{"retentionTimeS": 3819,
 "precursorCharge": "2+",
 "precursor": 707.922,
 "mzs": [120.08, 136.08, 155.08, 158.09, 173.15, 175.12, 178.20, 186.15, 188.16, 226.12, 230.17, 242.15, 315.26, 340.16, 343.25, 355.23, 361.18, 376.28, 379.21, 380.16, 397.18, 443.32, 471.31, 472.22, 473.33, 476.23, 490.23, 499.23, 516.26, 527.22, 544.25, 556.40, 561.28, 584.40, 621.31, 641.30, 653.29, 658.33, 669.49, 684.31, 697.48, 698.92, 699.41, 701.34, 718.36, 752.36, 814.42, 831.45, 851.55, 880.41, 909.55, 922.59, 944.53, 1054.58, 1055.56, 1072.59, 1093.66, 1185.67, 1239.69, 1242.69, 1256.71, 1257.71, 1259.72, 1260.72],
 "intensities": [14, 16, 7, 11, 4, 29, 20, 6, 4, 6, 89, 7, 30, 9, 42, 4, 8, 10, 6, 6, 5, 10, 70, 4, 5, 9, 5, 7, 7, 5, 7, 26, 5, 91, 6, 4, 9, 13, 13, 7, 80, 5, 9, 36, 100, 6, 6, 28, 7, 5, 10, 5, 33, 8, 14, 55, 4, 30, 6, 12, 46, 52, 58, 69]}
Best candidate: [TMT6plex]-LQLIPGANGFR
Conf.: very strong, 99%
Formula: C62[13C]4H108N17[15N]O16
Calculated mass: 1413.8295 Da
Share of listed intensity explained: 66%
Order not fixed by the main ion series: none
Peaks accounted for: 175.12 = y1, 379.21 = y3, 621.31 = y6, 718.36 = y7, 831.45 = y8, 944.53 = y9, 1072.59 = y10, 343.25 = b1, 471.31 = b2, 584.40 = b3, 697.48 = b4, 851.55 = b6, 922.59 = b7, 1093.66 = b9, 158.09 = y1-NH3, 476.23 = y4-NH3, 701.34 = y7-NH3, 814.42 = y8-NH3, 1055.56 = y10-NH3, 315.26 = a1, 443.32 = a2, 556.40 = a3, 669.49 = a4, 698.92 = precursor-H2O++, 699.41 = precursor-NH3++, 155.08 = int PG, 226.12 = int PGA, 242.15 = int QL, 340.16 = int PGAN, 355.23 = int QLI, 397.18 = int PGANG, 544.25 = int PGANGF, 120.08 = imm(F), 230.17 = whole tag

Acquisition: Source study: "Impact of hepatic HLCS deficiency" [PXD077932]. Sample organism: Mus musculus. The protein sample was treated with trypsin for digestion. Spectra were recorded on Orbitrap Fusion Lumos using HCD fragmentation.